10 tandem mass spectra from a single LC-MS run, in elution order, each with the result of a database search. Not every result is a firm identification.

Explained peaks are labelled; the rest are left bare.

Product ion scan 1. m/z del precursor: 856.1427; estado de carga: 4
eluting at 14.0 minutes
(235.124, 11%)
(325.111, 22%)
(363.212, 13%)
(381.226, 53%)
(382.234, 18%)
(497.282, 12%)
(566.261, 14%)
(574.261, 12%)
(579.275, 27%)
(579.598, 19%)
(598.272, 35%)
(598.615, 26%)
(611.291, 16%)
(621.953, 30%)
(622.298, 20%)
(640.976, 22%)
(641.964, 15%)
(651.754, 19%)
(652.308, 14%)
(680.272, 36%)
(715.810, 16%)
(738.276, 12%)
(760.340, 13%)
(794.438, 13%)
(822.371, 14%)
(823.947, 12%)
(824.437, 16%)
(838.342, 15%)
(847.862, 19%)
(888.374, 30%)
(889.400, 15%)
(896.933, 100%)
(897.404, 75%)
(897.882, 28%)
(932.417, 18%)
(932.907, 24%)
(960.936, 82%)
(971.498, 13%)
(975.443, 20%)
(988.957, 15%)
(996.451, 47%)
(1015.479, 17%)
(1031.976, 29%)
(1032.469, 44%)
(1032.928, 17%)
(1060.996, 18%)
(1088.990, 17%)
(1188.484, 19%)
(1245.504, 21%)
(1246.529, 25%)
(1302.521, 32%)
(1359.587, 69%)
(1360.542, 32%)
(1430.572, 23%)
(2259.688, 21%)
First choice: not identified

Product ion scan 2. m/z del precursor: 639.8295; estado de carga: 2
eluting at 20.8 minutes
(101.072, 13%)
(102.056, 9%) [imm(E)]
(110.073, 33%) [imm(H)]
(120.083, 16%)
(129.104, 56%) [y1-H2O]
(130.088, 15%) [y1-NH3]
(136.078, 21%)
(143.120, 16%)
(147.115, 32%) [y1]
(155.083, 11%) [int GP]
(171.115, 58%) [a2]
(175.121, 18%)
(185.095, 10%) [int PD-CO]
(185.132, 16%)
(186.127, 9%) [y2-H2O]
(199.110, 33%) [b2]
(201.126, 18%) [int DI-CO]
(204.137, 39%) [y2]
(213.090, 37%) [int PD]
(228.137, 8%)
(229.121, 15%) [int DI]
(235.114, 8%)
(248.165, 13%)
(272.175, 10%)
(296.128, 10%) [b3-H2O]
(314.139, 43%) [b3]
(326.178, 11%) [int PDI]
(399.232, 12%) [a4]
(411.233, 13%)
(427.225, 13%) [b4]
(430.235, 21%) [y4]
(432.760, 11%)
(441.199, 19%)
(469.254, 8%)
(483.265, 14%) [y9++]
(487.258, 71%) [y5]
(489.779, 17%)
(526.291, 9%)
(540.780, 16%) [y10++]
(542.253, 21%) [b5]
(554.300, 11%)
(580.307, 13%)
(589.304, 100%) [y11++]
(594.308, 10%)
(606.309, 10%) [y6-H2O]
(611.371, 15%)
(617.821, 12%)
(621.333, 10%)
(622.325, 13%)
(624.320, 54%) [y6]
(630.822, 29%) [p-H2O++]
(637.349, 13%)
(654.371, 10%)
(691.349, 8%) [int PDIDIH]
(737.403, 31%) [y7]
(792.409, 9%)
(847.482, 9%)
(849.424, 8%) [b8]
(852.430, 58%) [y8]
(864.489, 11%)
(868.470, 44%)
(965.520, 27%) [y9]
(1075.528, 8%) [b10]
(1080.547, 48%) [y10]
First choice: TPDIDIHGPEGK
Est. probability: 0.99
Runners-up: nothing close
Precursor error: +15.1 ppm
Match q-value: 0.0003
Taxon: Homo sapiens

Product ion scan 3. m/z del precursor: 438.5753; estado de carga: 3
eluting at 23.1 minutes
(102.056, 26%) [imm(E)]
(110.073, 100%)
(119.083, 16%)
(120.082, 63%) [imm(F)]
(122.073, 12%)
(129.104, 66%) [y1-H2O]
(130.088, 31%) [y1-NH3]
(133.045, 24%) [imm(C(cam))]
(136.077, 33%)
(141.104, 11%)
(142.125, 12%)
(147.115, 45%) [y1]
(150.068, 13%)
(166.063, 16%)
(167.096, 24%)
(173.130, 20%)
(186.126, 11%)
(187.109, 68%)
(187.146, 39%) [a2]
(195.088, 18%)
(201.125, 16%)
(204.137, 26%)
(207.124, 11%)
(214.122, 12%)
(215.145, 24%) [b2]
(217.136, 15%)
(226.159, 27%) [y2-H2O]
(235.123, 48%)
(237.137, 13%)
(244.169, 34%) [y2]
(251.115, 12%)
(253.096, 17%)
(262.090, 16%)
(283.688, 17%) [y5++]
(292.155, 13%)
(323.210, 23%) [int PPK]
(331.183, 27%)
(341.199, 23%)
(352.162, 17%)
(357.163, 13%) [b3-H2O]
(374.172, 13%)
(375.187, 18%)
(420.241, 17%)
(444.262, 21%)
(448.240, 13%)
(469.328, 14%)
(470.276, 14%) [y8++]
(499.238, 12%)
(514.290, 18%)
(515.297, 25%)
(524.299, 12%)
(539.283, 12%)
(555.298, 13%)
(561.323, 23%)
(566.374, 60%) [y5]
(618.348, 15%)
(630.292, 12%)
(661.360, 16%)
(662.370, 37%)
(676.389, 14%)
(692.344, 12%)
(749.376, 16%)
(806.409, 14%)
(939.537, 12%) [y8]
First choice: LTC(cam)PFEPPKPK
Est. probability: 0.80
Runners-up: nothing close

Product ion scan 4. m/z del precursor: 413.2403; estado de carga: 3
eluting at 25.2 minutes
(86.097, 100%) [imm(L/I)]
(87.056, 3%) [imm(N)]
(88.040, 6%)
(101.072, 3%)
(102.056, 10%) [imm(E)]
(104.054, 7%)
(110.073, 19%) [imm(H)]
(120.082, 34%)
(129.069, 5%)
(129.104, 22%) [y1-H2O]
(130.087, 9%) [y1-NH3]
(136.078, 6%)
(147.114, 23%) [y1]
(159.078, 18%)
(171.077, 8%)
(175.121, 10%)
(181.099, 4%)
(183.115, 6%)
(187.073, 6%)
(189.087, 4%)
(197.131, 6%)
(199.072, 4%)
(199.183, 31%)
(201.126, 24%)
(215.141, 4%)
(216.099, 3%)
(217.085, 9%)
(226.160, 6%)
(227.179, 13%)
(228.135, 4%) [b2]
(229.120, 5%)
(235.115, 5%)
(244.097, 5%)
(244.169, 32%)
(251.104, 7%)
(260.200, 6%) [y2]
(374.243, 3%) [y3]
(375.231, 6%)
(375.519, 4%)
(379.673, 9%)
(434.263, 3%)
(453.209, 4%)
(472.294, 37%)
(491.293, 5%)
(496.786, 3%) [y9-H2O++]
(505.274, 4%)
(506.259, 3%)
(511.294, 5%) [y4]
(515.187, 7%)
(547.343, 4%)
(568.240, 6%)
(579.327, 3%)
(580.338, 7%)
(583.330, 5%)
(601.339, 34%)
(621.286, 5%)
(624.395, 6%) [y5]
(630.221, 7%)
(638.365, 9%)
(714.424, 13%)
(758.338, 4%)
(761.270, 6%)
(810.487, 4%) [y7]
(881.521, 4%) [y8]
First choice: LNEASVLHNLK
Est. probability: 0.98
Runners-up: nothing close
Precursor error: +13.3 ppm
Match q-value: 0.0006

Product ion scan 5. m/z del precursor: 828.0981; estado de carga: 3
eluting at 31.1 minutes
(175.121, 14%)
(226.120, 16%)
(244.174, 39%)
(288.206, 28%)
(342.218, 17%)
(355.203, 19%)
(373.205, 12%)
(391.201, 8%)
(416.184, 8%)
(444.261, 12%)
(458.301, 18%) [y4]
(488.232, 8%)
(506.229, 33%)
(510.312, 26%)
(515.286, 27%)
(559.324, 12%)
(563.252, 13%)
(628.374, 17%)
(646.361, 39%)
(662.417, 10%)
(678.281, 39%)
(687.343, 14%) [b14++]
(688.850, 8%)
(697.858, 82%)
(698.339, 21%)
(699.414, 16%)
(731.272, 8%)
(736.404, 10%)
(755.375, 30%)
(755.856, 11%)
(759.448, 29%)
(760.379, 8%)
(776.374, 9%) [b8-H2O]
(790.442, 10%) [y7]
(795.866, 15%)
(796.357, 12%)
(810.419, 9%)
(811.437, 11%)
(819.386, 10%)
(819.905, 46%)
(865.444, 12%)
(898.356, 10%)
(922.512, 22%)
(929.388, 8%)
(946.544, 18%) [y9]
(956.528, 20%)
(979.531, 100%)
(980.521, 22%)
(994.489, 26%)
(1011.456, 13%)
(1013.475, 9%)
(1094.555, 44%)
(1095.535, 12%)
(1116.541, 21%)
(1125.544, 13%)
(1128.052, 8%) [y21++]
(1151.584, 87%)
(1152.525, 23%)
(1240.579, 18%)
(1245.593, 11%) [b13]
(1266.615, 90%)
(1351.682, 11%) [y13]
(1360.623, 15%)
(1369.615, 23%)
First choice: GAVDADKHHSLGGQYGVQGFPTIK
Est. probability: 0.55
Runners-up: nothing close

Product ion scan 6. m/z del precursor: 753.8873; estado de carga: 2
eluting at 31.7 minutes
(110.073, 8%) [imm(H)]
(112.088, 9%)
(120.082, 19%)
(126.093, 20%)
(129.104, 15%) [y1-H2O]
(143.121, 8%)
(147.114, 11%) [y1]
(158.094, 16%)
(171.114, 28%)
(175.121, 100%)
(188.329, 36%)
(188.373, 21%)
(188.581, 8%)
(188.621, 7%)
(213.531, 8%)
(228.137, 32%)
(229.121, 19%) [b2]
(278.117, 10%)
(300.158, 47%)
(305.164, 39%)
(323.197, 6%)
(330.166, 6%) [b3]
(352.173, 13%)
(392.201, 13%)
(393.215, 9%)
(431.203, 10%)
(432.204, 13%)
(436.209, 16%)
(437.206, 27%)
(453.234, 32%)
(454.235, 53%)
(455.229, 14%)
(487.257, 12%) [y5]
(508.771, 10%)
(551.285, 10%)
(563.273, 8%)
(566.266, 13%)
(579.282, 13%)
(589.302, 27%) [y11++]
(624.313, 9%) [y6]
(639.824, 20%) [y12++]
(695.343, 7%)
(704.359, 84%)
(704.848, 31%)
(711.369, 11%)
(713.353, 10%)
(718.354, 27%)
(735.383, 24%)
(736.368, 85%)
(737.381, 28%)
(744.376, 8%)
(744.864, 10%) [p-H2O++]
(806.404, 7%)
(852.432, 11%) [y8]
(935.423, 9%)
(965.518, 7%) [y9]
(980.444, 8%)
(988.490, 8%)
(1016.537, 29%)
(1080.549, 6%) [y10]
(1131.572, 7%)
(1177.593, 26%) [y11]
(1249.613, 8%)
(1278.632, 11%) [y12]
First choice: IDTPDIDIHGPEGK
Est. probability: 0.99
Runners-up: nothing close
Precursor error: +15.8 ppm
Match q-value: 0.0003
Taxon: Homo sapiens

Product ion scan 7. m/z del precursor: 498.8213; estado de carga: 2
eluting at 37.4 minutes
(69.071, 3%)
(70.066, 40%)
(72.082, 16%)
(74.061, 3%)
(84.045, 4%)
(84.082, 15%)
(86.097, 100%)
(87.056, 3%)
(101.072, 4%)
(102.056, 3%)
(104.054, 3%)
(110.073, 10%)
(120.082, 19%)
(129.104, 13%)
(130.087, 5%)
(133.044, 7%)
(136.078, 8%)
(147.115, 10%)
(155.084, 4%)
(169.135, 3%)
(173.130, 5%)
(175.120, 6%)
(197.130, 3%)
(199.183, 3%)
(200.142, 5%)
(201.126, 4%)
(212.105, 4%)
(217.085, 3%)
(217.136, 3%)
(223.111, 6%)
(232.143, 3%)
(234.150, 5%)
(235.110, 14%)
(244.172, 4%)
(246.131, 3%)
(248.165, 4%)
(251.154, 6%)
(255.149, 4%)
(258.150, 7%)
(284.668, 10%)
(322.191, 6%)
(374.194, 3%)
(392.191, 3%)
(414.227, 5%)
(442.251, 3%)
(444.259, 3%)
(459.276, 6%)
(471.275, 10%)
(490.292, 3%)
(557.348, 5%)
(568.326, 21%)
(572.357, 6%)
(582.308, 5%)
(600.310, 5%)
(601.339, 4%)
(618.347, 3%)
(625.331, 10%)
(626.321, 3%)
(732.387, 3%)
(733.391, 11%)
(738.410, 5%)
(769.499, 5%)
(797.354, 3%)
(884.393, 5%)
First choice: no reliable match

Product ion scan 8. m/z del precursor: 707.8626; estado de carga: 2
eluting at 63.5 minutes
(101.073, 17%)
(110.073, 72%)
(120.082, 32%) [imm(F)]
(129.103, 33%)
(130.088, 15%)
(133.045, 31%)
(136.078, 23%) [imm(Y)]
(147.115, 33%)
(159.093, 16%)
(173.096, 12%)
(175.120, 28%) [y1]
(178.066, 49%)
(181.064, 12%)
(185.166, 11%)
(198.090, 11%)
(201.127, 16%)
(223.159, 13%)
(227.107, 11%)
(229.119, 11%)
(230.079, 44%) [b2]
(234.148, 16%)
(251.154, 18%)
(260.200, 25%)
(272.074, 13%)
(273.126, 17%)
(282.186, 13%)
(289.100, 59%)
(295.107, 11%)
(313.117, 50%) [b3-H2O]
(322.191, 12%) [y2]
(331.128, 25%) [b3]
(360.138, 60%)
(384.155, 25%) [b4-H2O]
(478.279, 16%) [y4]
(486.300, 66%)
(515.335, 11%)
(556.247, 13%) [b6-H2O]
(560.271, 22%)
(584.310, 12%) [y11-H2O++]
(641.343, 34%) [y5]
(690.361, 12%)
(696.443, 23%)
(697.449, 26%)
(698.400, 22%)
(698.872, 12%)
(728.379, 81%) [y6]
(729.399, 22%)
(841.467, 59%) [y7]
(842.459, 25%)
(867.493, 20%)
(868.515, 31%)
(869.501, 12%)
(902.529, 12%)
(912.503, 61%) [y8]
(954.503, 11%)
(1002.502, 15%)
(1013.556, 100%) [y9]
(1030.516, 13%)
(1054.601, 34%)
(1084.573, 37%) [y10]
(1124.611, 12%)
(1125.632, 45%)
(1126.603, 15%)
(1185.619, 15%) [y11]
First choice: DNTATALSYGVFR
Est. probability: 0.99
Runners-up: nothing close
Precursor error: +15.4 ppm
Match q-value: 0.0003
Taxon: Homo sapiens

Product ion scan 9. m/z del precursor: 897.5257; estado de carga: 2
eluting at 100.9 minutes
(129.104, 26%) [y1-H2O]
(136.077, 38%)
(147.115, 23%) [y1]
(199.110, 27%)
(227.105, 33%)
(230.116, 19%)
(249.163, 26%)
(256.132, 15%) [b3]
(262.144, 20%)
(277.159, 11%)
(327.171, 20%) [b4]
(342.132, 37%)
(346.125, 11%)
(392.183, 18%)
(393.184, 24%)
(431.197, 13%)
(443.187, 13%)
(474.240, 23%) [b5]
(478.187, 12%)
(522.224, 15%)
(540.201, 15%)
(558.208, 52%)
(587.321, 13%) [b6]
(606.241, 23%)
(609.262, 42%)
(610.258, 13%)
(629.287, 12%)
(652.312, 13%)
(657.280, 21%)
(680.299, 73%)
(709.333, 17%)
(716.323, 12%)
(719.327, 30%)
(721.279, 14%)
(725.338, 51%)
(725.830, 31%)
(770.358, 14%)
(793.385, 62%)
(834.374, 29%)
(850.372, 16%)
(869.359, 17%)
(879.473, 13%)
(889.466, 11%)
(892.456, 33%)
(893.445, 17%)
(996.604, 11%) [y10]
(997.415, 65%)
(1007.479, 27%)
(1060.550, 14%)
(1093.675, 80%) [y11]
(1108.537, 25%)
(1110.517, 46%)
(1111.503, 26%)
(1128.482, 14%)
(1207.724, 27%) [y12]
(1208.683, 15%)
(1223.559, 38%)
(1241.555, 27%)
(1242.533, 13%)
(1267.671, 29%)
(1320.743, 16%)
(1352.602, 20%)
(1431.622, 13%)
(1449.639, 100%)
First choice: SPAAFINPPIGTVTPALK
Est. probability: 0.80
Runners-up: nothing close

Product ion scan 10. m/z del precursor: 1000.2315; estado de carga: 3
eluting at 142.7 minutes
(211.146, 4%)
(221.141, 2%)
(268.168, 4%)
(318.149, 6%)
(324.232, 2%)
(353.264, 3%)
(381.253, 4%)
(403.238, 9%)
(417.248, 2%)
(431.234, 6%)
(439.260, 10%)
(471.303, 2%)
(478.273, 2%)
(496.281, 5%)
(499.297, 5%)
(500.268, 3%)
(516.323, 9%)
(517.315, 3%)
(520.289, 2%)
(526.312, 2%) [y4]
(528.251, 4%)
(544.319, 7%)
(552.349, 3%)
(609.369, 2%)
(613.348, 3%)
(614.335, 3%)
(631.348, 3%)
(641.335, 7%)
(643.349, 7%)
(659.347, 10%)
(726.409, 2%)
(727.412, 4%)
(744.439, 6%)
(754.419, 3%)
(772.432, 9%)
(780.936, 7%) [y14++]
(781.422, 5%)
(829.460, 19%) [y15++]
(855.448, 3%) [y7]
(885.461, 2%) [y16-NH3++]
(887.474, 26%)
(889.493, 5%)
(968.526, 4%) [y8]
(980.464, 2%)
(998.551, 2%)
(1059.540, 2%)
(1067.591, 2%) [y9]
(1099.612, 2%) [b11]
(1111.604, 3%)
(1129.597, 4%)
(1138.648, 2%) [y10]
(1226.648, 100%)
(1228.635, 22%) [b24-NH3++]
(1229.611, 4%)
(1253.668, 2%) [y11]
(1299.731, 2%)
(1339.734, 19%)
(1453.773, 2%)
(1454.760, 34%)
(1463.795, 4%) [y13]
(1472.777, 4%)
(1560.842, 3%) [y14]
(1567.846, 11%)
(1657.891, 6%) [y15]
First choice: LGGIGQFLAK(carb)AIEPPPLDAVIEAEHTLR
Est. probability: 0.30
Runners-up: (carb)-LGGIGQFLAKAIEPPPLDAVIEAEHTLR, 0.05
Same sequence; the site is what is uncertain.

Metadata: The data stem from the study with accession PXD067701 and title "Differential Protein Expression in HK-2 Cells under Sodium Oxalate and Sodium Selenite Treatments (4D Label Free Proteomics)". The analysed material came from Homo sapiens. Experimental condition: strain: HK-2; material: cells; treatment: sodium oxalate. The enzyme used for digestion was trypsin. Fragmentation by HCD; spectra measured on Q Exactive.